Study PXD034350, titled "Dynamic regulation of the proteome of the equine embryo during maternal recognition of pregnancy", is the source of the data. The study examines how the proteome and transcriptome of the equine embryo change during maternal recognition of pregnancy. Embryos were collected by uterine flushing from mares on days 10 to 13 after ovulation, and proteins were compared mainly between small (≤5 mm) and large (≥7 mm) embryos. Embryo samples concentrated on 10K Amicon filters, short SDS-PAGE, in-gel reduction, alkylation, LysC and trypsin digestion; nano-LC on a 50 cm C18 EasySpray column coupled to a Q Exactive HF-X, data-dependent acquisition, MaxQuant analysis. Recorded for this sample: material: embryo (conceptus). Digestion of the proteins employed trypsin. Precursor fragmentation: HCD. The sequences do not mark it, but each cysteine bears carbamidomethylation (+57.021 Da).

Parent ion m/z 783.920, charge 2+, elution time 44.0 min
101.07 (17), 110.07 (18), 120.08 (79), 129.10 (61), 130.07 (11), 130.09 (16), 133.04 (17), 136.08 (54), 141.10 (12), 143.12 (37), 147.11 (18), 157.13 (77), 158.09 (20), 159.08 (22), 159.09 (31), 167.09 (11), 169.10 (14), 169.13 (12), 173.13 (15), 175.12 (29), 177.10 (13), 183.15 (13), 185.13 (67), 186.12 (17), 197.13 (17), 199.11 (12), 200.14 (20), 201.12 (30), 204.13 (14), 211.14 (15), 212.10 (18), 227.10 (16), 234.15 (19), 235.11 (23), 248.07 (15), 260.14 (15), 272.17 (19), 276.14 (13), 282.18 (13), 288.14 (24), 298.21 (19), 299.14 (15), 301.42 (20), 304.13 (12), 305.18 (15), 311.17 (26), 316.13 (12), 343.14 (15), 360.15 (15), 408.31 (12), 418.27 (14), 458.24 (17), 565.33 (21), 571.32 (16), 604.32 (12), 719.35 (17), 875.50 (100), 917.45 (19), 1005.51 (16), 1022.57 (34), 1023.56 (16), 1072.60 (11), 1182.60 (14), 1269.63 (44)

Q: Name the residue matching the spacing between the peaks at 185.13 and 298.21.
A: They sit 113.08 apart, and that matches leucine or isoleucine (L/I) (residue mass 113.08).

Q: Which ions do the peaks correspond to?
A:
120.08,imm(F)
129.10,y1-18
130.09,y1-17
133.04,imm(C(cam))
147.11,y1
157.13,a2
185.13,b2
234.15,y2
298.21,b3
305.18,y3
311.17,int(PNV)
418.27,y4
458.24,int(FPNV)
565.33,y5
571.32,int(PNVFL)
875.50,y8
1022.57,y9
1182.60,y10
1269.63,y11

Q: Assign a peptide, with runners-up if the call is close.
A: AIISCFPNVFLASK (very strong)